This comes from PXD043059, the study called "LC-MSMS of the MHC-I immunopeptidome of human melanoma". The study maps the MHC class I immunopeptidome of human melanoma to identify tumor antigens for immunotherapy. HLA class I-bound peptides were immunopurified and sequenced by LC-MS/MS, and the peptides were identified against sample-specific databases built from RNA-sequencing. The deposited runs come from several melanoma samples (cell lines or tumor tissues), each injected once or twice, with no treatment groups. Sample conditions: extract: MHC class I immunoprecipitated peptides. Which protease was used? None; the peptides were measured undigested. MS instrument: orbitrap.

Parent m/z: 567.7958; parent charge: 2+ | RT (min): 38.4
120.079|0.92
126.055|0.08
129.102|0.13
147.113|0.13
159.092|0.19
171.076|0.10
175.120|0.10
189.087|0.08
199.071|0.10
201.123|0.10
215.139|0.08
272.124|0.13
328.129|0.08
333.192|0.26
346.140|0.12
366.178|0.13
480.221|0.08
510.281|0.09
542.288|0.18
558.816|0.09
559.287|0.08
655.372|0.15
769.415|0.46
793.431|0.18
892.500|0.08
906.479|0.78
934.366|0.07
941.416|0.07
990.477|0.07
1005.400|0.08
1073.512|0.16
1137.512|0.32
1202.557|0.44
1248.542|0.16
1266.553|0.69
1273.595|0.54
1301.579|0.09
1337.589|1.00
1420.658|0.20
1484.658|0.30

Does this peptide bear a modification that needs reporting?
Negative.

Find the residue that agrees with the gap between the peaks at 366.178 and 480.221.
The peaks are 114.043 apart, matching asparagine (N) with residue mass 114.043.

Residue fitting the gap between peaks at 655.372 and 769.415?
For a gap of 114.043, the match is asparagine (N), with residue mass 114.043.

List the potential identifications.
DIHNIHVMR - 99%

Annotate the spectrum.
175.12 is y1, 201.12 is a2, 366.18 is b3, 480.22 is b4, 510.28 is y8++, 542.29 is y4, 559.29 is parent-NH3++, 655.37 is y5, 769.42 is y6, 906.48 is y7

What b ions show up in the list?
b3 and b4.